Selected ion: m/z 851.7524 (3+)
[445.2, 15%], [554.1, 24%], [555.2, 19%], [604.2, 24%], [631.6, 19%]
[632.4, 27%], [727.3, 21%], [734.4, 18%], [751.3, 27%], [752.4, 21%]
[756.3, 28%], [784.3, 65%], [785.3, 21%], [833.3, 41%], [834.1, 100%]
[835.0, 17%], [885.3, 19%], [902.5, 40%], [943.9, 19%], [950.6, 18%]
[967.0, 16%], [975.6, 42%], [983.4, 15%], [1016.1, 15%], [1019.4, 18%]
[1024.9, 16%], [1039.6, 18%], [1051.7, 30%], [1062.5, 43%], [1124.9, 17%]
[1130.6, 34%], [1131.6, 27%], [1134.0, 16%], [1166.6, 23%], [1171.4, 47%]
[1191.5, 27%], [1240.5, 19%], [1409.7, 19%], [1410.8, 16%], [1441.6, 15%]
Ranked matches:
#1 VLYEVFPM[Oxidation]SFLVEQAGGM[Oxidation]AFTGK 90%
PTMs: oxidation on M8 and oxidation on M18; Species: Ceratopteris richardii; Neutral mass: 2552.235 Da; Order taken from the database: V1-L2, Y3-E4, P7-V12, Q14-A15, G17-A19, T21-K23
Ion assignments: y8 at 784.3, y21++ at 1171.4, y18++ at 975.6, b19++ at 1051.7, b6 at 751.3, b5 at 604.2, b21-H2O++ at 1166.6, y8 iso1 at 785.3, y7 at 727.3, b15++ at 885.3, b20++ at 1124.9, y19++ at 1024.9, b12 at 1441.6, b18++ or y19-H2O++ at 1016.1, y10 at 983.4

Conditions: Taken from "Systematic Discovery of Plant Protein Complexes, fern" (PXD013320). Sample origin: Ceratopteris richardii. The sample: run type: fraction series; material: frond extract; extract: native extract, size exclusion chromatography. For digestion, trypsin was used. Spectrometer: Orbitrap Fusion. MS2 resolution: low (0.5 m/z tolerance).